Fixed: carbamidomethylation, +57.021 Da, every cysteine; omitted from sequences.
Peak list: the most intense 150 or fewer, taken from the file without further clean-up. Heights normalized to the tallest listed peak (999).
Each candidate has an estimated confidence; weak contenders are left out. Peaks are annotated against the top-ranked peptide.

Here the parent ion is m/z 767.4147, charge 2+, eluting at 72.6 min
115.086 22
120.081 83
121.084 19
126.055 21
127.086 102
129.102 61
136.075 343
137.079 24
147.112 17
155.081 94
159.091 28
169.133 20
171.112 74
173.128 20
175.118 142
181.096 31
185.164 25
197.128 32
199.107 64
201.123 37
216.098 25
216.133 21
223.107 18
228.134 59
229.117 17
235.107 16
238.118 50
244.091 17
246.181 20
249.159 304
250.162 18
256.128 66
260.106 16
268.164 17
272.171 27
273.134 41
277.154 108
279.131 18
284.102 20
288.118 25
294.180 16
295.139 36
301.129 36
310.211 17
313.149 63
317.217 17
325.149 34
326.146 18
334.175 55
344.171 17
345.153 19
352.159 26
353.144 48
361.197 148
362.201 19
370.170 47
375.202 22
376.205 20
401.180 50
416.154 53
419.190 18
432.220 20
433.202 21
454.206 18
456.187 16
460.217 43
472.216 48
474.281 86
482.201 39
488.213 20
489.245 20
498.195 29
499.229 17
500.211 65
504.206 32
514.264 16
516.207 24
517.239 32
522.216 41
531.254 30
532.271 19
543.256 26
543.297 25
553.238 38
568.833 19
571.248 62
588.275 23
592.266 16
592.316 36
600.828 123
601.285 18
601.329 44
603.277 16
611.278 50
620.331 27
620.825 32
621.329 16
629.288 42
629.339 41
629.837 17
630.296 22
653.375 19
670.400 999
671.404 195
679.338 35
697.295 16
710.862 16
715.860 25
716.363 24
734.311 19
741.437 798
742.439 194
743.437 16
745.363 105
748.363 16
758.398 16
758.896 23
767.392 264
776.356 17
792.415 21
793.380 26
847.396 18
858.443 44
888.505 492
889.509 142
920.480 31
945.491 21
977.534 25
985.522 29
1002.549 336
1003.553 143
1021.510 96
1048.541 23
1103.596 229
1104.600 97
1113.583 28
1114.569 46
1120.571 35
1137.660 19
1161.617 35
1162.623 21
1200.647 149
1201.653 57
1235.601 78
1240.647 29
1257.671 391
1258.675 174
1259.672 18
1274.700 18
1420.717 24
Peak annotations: 175.118 [y(1)+ +R], 361.197 [y(2)+ +W], 474.281 [y(3)+ +I], 670.400 [y(5)+ +PV], 741.437 [y(6)+ +A], 888.505 [y(7)+ +F], 1002.549 [y(8)+ +N], 1103.596 [y(9)+ +T], 1200.647 [y(10)+ +P], 600.828 [y(10)++], 1257.671 [y(11)+ +G], 629.339 [y(11)++], 277.154 [b(2)+ +LY], 334.175 [b(3)+ +G], 532.271 [b(5)+ +PT], 793.380 [b(7)+ +NF], 344.171 [y(2)-NH3+], 653.375 [y(5)-NH3+], 985.522 [y(8)-NH3+], 543.297 [y(9)-H2O++], 592.316 [y(10)-NH3++], 1240.647 [y(11)-NH3+], 620.331 [y(11)-H2O++], 620.825 [y(11)-NH3++], 514.264 [b(5)-H2O+], 629.288 [b(6)-NH3+], 776.356 [b(7)-NH3+], 847.396 [b(8)-NH3+], 249.159 [a(2)+], 758.896 [p-NH3++], 127.086 [int(GP-CO)], 155.081 [int(GP)], 169.133 [int(PV-CO)], 171.112 [int(PT-CO)], 181.096 [int(PT-H2O)], 197.128 [int(PV)], 199.107 [int(PT)], 216.098 [int(TN)], 238.118 [int(GPT-H2O)], 256.128 [int(GPT)], 268.164 [int(APV)], 295.139 [int(PTN-H2O)], 310.211 [int(PVI)], 313.149 [int(PTN)], 370.170 [int(GPTN)], 419.190 [int(YGPT)], 460.217 [int(PTNF)], 531.254 [int(PTNFA)], 120.081 [F immonium], 136.075 [Y immonium], 159.091 [W immonium], 121.084 [F immonium iso1], 137.079 [Y immonium iso1], 250.162 [a(2)+ iso1], 362.201 [y(2)+ iso1], 601.329 [y(10)++ iso1], 621.329 [y(11)-NH3++ iso1], 629.837 [y(11)++ iso1], 630.296 [b(6)-NH3+ iso1], 671.404 [y(5)+ iso1], 742.439 [y(6)+ iso1], 743.437 [y(6)+ iso2], 889.509 [y(7)+ iso1], 1003.553 [y(8)+ iso1], 1104.600 [y(9)+ iso1], 1201.653 [y(10)+ iso1], 1258.675 [y(11)+ iso1], 1259.672 [y(11)+ iso2]
Interpretation: LYGPTNFAPVIWR
Est. probability: 0.99
Modified residues: none; Error: +0.6 ppm; Matched intensity: 73%; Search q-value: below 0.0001; From protein: Copine-8-like isoform X1 (LOC116301423, A0A6P8IHQ0); Stretches of unproven order: L1-Y2, P9-V10
Probable second peptide in the scan: NWDVYLPELACR, charge 2, m/z 768.37; its peaks: 301.129 [b(2)+], 416.154 [b(3)+], 745.363 [y(6)+], 858.443 [y(7)+], 1021.510 [y(8)+], 1120.571 [y(9)+], 1235.601 [y(10)+]

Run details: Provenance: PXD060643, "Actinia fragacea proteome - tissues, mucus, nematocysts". Derived from Actinia fragacea. The sample: material: nematocysts; extract: SDT buffer protein extract, trypsin digest. Proteins were digested with trypsin. The instrument was Q Exactive HF.